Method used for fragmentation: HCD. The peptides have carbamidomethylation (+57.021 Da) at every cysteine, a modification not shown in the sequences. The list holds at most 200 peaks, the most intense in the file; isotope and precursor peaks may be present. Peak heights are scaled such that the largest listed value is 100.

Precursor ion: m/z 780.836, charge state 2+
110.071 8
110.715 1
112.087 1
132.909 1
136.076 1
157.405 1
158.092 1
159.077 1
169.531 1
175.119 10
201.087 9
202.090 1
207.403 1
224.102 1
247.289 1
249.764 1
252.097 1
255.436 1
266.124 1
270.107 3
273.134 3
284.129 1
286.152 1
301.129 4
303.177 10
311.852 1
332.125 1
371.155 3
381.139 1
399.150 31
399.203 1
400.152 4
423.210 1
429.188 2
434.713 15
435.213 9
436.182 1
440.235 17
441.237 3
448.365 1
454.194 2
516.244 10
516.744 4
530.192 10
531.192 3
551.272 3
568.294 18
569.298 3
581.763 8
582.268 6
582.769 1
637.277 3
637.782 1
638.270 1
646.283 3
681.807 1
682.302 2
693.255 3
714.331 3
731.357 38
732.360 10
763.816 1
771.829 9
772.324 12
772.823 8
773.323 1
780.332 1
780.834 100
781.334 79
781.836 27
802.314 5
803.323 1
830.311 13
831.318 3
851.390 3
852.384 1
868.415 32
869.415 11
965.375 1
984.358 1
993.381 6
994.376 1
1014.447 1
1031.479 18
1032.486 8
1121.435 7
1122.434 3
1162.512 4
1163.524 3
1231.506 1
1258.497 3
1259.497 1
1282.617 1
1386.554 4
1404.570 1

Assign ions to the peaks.
Imm-H 110.071, Imm-R-NH3 112.087, Imm-Y 136.076, y1-NH3 158.092, SA internal 159.077, y1 175.119, AE internal 201.087, AE internal 13C 202.090, b3-H2O 252.097, QH internal 266.124, b3 270.107, YH-CO internal 273.134, y2-NH3 286.152, YH internal 301.129, y2 303.177, AEM internal 332.125, a4 371.155, b4-H2O 381.139, b4 399.150, b4 13C 400.152, y3-NH3 423.210, HYQ internal 429.188, y6++ 434.713, y6++ 13C 435.213, y3 440.235, y3 13C 441.237, y7++ 516.244, y7++ 13C 516.744, b5 530.192, b5 13C 531.192, y4-NH3 551.272, y4 568.294, y4 13C 569.298, y8++ 581.763, y8++ 13C 582.268, y8++ 13C2 582.769, y9-H2O++ 637.277, y9-H2O++ 13C 637.782, y9++ 646.283, y10++ 681.807, b6 693.255, y5-NH3 714.331, y5 731.357, y5 13C 732.360, p-H2O++ 771.829, p-NH3++ 772.324, p-NH3++ 13C 772.823, p-NH3++ 13C2 773.323, p++ 780.834, p++ 13C 781.334, p++ 13C2 781.836, a7 802.314, a7 13C 803.323, b7 830.311, b7 13C 831.318, y6-NH3 851.390, y6 868.415, y6 13C 869.415, a8 965.375, b8 993.381, b8 13C 994.376, y7-NH3 1014.447, y7 1031.479, y7 13C 1032.486, b9 1121.435, b9 13C 1122.434, y8 1162.512, y8 13C 1163.524, b10 1258.497, b10 13C 1259.497, b11 1386.554

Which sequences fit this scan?
(pyro)-QSAEMYHYQHQR
Certainty: confident
Lower-ranked matches: none found

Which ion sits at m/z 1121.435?
What appears at m/z 1121.435 is b9, namely the first 9 residues (QSAEMYHYQ), charge 1+.

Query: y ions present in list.
y1, y2, y3, y4, y5, y6, y7, y8, y9 and y10.